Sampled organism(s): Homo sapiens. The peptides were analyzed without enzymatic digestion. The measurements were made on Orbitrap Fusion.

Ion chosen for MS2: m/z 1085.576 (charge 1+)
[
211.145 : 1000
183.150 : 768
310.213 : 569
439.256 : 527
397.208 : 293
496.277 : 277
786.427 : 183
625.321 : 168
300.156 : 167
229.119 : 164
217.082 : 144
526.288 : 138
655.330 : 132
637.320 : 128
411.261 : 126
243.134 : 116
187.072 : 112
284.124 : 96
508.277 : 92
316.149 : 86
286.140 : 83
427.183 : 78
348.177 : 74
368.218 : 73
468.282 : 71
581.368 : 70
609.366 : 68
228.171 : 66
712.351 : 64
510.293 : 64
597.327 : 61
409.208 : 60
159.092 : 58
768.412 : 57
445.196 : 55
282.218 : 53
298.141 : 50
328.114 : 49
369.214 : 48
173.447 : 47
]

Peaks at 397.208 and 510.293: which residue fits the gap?
A residue mass of 113.084, that of leucine or isoleucine (L/I), matches the observed gap of 113.085.

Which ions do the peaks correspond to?
348.177 y3 +SEI; 786.427 y7; 187.072 b2 +GE; 300.156 b3 +I; 397.208 b4 +P; 510.293 b5 +I; 609.366 b6 +V; 243.134 y2-H2O; 768.412 y7-H2O; 369.214 a4; 581.368 a6

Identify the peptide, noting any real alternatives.
GEIPIVESEI
Probability: 99%